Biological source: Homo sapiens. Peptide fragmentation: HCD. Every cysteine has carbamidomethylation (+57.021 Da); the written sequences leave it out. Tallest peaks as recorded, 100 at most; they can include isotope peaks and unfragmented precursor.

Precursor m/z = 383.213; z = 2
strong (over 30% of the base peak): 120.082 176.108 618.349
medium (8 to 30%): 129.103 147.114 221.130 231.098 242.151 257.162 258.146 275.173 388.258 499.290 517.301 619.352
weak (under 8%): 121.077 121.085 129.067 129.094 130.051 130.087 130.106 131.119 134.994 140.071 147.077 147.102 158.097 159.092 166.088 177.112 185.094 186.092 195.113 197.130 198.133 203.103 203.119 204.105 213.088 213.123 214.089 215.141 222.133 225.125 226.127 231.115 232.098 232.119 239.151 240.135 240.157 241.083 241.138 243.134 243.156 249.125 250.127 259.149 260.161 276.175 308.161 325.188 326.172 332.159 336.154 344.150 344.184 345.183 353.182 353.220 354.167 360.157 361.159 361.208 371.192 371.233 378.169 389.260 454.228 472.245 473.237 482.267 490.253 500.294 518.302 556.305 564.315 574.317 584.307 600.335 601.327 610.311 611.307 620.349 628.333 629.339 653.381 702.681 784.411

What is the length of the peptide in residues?
It contains 6 residues.

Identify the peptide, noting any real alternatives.
FTELQK [0.90]; or FTEIQK [0.10]

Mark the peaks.
imm(F) 120.082
imm(F) iso1 121.085
y1-18 129.103
y1-17 130.087
y1-18 iso1 130.106
y1 147.114
internal TE-28 203.103
internal TE-28 iso1 204.105
internal TE-18 213.088
internal EL-28 215.141
a2 221.130
a2 iso1 222.133
internal EL-18 225.125
internal EL-18 iso1 226.127
internal TE 231.098
b2-18 231.115
b2-18 iso1 232.119
internal LQ 242.151
internal EL 243.134
internal LQ iso1 243.156
b2 249.125
b2 iso1 250.127
y2-18 257.162
y2-17 258.146
y2-17 iso1 259.149
y2 275.173
y2 iso1 276.175
internal TEL-18 326.172
internal TEL 344.184
internal ELQ-18 353.182
b3-18 360.157
b3-18 iso1 361.159
internal ELQ 371.192
y3-17 371.233
b3 378.169
y3 388.258
y3 iso1 389.260
internal TELQ 472.245
y4-18 499.290
y4-18 iso1 500.294
y4 517.301
y4 iso1 518.302
y5-18 600.335
y5-17 601.327
y5 618.349
y5 iso1 619.352

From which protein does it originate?
Integrin alpha-L (ITGAL, P20701), residues 324 to 329; the same sequence is also encoded elsewhere (other genes: 4).

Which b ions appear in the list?
b2 and b3.